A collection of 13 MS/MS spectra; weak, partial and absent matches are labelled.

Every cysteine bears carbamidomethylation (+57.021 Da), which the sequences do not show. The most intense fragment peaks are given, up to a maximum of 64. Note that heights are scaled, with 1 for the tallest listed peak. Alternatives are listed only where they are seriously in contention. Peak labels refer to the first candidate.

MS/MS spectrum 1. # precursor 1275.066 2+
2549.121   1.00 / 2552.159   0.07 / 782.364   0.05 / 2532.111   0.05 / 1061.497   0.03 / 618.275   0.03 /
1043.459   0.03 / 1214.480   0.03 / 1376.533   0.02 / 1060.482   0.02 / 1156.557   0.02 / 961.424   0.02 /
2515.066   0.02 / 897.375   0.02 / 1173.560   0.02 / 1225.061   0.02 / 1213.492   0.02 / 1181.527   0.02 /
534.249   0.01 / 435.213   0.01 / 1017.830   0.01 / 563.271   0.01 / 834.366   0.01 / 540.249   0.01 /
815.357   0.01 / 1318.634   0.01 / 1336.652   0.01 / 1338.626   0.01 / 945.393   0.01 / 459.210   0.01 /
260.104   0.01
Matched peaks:
y6	782.364
y7	897.375
y10	1213.492
y11	1376.533
b6	618.275
b9	961.424
b10	1060.482
b11	1173.560
b12	1336.652
b8-H2O	815.357
b10-NH3	1043.459
b11-NH3	1156.557
b12-H2O	1318.634
precursor	2549.121
Top candidate: TSSDLNSQQVLYSDNN(+0.98)GYQMQR
Estimated confidence: good
Other possibilities: none in contention
Modifications: deamidation on N16
Calculated monoisotopic mass: 2548.1136 Da
Organism: Mus musculus
Stretches of unproven order: T1-N6, S7-Q9, S13-N15, G17-R22

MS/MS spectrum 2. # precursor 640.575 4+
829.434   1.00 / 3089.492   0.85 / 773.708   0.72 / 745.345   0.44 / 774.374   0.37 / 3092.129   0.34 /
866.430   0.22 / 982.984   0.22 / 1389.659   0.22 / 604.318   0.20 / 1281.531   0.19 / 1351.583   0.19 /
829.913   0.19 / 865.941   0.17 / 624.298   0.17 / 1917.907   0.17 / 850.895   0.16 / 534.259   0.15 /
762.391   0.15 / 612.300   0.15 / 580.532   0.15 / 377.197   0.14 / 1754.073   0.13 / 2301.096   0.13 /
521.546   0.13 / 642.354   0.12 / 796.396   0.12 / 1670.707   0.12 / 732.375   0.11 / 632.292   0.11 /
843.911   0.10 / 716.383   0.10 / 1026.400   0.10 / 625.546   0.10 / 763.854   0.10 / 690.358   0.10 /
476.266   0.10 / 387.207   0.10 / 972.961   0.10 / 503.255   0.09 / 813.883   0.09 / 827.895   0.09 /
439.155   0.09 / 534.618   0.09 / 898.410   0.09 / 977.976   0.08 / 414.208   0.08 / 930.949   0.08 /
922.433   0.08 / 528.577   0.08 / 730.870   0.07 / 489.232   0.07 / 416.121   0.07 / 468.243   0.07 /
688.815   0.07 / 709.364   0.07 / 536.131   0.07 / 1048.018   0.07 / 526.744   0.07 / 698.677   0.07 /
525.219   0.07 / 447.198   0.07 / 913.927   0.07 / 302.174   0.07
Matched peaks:
y3	377.197
y4	476.266
y6	604.318
y8	732.375
y9	829.434
b13	1389.659
b16²⁺	865.941
y23-NH3	2301.096
Top candidate: LKPEQLGDISVGNVLEPGAGAVMAR and a calcium ion in place of two protons (+37.947 Da), position not fixed by the fragments
Estimated confidence: tentative
Other possibilities: none in contention

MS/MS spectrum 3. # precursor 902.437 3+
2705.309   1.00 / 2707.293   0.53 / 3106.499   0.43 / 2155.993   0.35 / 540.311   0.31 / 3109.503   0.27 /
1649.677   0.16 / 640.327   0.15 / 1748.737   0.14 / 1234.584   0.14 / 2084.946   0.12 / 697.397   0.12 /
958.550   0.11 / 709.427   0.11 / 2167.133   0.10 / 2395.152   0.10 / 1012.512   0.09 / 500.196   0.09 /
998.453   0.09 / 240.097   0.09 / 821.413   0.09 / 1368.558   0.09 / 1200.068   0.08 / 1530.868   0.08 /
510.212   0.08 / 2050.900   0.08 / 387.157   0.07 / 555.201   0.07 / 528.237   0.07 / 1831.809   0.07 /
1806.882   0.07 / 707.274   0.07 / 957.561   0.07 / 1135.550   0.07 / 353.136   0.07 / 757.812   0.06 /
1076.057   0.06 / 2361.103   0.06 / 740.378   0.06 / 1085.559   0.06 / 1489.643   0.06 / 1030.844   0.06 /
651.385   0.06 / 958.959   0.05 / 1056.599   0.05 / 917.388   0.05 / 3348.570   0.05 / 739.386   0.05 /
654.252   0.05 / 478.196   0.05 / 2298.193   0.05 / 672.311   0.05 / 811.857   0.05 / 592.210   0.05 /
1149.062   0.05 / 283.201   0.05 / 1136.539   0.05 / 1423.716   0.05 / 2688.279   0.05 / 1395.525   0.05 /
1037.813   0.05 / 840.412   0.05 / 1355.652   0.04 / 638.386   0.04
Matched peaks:
y6	638.386
y7	709.427
y9	957.561
y10	1056.599
y13²⁺	697.397
y14	1530.868
y20	2167.133
b12²⁺	707.274
b14	1649.677
b15	1748.737
b12-H2O	1395.525
b16-H2O	1831.809
b18-NH3	2050.900
Top candidate: CSYQPTMEGVHTVHVTFAGVPIPR with a sodium ion in place of a proton (+21.982 Da); the site is not settled
Estimated confidence: tentative
Other possibilities: none in contention

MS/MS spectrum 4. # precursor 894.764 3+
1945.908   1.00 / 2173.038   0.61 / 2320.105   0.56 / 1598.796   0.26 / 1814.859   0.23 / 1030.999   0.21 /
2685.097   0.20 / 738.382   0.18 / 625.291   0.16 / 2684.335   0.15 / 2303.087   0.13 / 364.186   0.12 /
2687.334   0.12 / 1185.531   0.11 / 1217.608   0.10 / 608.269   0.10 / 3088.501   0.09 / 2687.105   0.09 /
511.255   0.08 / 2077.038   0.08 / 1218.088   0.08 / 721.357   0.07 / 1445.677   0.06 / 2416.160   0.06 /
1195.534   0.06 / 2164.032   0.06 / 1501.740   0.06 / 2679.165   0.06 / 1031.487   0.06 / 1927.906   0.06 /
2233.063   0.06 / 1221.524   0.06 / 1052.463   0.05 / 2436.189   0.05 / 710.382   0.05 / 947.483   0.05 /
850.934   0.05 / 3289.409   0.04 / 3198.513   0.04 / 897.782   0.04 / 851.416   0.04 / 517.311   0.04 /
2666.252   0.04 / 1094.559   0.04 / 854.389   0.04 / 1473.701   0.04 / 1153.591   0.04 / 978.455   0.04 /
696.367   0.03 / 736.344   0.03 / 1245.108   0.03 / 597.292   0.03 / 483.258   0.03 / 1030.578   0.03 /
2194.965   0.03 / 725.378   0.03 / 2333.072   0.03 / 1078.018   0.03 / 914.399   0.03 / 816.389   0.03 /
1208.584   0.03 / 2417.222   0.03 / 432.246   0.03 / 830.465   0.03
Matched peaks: nothing assigned
Top candidate: not identified

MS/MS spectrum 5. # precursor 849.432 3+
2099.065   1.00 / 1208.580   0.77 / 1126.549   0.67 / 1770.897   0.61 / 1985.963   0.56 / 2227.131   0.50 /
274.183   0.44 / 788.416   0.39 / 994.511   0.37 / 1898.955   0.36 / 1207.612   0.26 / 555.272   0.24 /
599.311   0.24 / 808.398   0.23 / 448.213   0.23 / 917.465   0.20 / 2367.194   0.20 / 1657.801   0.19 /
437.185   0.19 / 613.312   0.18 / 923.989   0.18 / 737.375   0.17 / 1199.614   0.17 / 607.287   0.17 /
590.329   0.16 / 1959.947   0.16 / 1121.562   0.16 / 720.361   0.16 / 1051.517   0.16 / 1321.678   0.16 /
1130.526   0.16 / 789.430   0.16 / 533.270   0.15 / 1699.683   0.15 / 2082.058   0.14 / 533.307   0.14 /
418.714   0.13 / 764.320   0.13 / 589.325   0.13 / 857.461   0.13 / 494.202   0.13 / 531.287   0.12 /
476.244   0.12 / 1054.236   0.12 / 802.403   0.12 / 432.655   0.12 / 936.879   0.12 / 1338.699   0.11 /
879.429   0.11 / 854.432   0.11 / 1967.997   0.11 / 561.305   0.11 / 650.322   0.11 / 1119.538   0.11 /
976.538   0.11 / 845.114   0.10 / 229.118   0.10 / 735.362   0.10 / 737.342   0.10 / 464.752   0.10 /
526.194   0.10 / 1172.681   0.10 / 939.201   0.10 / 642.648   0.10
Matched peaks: nothing assigned
Top candidate: none found

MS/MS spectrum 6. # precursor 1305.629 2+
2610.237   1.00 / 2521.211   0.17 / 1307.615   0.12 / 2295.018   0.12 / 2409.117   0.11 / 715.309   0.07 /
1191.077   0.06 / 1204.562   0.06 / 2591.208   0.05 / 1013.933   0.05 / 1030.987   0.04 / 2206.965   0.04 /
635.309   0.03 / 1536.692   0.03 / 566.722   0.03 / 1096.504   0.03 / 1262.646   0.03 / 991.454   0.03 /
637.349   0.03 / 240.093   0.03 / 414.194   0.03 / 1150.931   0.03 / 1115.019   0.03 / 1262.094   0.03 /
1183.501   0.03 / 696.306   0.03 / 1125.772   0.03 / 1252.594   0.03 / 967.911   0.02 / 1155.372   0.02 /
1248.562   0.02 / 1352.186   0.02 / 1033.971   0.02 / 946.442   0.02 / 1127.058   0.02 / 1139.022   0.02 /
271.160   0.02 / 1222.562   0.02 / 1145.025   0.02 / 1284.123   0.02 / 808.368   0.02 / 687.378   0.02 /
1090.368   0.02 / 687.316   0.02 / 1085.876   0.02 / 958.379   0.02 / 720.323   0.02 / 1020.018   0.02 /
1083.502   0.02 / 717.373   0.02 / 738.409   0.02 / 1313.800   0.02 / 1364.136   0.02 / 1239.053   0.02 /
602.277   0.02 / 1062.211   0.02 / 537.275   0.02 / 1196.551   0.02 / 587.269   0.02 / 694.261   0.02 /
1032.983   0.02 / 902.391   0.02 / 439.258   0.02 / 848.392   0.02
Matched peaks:
y6	637.349
y7	738.409
b5	715.309
b9	1183.501
b17²⁺	1030.987
b19	2295.018
b20²⁺	1204.562
b21	2521.211
b18-NH3	2206.965
b19-H2O²⁺	1139.022
b21-NH3²⁺	1252.594
a5	687.316
precursor	2610.237
NVEA internal	414.194
Top candidate: NRWEEPDQQLYNVEATSYALLA
Estimated confidence: good
Other possibilities: none in contention
Modifications: none
Calculated monoisotopic mass: 2609.2398 Da
Organism: Mus musculus
Stretches of unproven order: N1-E5, P6-Q9, L10-A15, Y18-A19

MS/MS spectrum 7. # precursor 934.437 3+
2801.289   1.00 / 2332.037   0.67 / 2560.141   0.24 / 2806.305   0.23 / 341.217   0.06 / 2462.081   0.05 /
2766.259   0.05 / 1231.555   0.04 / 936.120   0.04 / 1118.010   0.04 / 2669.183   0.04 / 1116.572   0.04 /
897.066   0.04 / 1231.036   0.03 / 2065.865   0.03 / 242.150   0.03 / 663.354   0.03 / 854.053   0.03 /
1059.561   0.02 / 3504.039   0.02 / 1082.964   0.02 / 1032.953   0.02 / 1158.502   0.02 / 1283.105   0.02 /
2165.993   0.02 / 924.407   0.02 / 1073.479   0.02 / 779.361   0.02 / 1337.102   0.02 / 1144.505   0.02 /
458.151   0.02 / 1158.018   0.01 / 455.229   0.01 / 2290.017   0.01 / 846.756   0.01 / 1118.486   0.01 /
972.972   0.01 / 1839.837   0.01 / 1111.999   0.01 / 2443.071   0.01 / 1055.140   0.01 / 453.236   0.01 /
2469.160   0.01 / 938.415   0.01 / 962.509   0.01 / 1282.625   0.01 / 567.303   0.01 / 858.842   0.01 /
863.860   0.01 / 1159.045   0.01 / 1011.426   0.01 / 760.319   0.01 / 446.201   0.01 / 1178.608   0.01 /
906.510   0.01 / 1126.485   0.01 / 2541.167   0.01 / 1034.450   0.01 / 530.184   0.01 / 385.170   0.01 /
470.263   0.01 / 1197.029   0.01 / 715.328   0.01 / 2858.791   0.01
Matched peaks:
y6	663.354
y9	962.509
y10	1059.561
y11	1116.572
y19²⁺	1032.953
y21²⁺	1118.010
y22	2332.037
y23²⁺	1231.036
y24	2560.141
y24³⁺	854.053
b2	242.150
b3	341.217
b4	470.263
b5	567.303
y20-H2O²⁺	1073.479
y22-NH3²⁺	1158.018
y23-H2O	2443.071
b4-NH3	453.236
b11-NH3	1118.486
b24-H2O	2462.081
precursor	2801.289
Top candidate: LQVEPAVDTSGVQCYGPGIEGQGVFR + a potassium ion in place of a proton (+37.956 Da) (site open)
Estimated confidence: tentative
Other possibilities: none in contention

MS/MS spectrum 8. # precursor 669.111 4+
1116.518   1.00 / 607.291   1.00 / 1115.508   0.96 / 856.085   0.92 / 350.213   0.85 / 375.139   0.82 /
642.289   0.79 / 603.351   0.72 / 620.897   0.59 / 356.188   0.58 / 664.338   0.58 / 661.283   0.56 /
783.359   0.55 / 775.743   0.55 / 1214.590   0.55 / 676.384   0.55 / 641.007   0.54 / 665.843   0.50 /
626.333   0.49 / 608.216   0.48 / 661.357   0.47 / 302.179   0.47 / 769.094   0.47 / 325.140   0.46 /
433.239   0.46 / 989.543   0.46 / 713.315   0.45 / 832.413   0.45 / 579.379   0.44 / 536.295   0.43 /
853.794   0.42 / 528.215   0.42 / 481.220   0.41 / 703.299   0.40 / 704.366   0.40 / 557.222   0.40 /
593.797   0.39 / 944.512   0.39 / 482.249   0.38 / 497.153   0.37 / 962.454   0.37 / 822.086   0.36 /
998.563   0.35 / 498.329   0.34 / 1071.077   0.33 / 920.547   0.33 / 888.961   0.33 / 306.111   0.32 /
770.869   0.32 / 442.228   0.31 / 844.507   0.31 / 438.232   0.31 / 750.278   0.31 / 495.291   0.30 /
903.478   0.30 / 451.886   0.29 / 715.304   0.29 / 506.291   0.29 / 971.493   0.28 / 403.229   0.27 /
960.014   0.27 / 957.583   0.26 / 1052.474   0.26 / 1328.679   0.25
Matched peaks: nothing assigned
Top candidate: none found

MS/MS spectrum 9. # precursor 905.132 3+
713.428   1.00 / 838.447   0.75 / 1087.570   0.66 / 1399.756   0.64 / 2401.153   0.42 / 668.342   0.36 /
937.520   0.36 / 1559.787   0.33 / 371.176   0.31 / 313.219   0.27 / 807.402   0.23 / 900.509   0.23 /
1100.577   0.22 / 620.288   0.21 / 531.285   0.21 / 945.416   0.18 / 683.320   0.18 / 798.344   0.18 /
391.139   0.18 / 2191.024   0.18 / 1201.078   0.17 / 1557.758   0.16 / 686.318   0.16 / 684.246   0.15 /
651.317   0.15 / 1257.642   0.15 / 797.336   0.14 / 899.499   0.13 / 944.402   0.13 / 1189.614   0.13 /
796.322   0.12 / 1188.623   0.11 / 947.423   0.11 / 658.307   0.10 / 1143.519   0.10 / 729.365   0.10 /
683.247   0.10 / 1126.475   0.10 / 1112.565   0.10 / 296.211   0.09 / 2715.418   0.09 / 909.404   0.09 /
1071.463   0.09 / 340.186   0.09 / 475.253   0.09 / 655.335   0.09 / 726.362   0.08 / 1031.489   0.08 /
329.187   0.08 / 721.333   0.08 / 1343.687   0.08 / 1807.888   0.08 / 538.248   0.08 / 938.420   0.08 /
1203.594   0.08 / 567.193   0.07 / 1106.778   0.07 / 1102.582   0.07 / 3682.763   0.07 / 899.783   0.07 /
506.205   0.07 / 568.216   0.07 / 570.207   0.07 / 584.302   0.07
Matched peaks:
y4	531.285
y5	668.342
y7	838.447
y8	937.520
y9	1100.577
y17²⁺	1031.489
y18	2191.024
y20	2401.153
y20²⁺	1201.078
b3	313.219
b11	1257.642
b14²⁺	807.402
y5-NH3	651.317
PLE internal	340.186
VDFI internal	475.253
PLEEDV internal	683.320
Top candidate: AKLPLEEDVDFINEYVGLHNELR
Estimated confidence: good
Other possibilities: none in contention
Modifications: none
Calculated monoisotopic mass: 2712.3759 Da
Organism: Mus musculus
Stretches of unproven order: A1-L3, P4-L5, E7-F11, I12-E14, G17-L18, N20-R23

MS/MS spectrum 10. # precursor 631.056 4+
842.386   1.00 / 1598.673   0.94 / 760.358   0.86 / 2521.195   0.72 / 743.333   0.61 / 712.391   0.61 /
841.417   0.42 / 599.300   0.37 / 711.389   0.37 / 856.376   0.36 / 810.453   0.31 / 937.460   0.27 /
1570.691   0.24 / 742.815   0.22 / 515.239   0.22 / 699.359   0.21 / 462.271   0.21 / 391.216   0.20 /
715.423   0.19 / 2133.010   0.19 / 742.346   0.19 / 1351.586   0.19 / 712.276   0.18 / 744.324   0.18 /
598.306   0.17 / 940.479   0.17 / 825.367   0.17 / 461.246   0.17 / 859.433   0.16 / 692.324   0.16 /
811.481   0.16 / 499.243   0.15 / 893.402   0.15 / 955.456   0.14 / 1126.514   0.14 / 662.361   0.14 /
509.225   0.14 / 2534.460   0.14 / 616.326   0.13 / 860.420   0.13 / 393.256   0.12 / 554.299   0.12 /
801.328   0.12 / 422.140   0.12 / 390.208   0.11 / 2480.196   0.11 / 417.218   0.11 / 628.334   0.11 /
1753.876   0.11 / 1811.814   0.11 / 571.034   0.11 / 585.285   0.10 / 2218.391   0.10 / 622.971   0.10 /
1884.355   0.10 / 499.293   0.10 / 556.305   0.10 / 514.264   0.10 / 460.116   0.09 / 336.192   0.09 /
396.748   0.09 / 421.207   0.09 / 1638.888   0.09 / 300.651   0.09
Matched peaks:
y3	390.208
y4	461.246
y5	598.306
y6	711.389
y7	810.453
y8²⁺	462.271
b13²⁺	742.815
b14	1598.673
b15²⁺	856.376
b12-H2O	1351.586
precursor	2521.195
Top candidate: MLP(+15.99)E(-18.01)LFQCHGSADNLVLHAWGK
Estimated confidence: speculative
Other possibilities: M(+15.99)LPE(-18.01)LFQCHGSADNLVLHAWGK (speculative); M(+15.99)LPELFQCHGS(-18.01)ADNLVLHAWGK (speculative)

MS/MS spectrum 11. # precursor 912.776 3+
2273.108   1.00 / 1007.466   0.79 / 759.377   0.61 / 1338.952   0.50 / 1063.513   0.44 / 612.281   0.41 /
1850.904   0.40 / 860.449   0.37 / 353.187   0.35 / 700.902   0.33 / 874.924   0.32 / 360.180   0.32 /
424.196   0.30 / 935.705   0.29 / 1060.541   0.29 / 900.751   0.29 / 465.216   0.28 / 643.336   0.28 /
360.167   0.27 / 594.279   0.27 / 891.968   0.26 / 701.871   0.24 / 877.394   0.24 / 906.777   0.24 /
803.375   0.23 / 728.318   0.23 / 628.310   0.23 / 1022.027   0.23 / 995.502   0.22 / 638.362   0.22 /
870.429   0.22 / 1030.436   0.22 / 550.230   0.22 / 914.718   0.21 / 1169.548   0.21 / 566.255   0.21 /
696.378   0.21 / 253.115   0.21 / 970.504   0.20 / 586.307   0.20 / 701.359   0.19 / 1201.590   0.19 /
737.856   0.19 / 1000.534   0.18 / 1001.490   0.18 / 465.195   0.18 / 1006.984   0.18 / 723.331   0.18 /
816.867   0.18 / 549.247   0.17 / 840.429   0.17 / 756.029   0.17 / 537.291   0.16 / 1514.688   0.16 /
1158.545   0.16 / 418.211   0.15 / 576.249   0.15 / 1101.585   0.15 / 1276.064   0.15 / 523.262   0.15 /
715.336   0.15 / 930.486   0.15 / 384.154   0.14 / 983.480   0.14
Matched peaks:
y7	759.377
y9	1001.490
y16²⁺	874.924
y18²⁺	1006.984
y19²⁺	1063.513
y20	2273.108
y9-H2O	983.480
y12-NH3²⁺	628.310
precursor-H2O³⁺	906.777
Top candidate: STFQFLYTYIAEVDGEISSSHVSR
Estimated confidence: tentative
Other possibilities: none in contention

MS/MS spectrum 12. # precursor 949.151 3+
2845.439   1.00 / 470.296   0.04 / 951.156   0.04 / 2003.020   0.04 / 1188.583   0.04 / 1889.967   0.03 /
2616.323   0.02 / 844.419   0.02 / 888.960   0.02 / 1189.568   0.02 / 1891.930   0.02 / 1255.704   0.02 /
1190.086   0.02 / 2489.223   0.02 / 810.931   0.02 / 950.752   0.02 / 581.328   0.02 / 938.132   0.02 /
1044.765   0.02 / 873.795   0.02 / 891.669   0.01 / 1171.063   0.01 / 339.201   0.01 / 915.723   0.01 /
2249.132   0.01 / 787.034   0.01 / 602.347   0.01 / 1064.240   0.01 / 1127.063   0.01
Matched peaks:
y12	1255.704
y18	1889.967
y19	2003.020
y22²⁺	1188.583
y23	2489.223
b4	470.296
b3-H2O	339.201
b5-H2O	581.328
b22-NH3²⁺	1171.063
precursor	2845.439
Top candidate: IDKLEEDINSSMTNSTAASRPPVTLR
Estimated confidence: tentative
Other possibilities: none in contention

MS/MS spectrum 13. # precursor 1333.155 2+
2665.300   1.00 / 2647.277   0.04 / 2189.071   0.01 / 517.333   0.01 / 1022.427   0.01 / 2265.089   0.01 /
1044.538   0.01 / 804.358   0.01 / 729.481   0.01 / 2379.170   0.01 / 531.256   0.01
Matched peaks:
y5	517.333
y7	729.481
y24	2379.170
b5	531.256
b8	804.358
b10	1022.427
precursor	2665.300
Top candidate: GTQLMN(+0.98)GTSMSSPNACGGIALVLSGLK
Estimated confidence: tentative
Other possibilities: none in contention

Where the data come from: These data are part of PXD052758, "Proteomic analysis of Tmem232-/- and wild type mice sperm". Sample: Mus musculus. The protease here was trypsin. Data acquired on timsTOF Pro. Processing: isotope clusters collapsed and converted to charge 1; other peaks left as measured.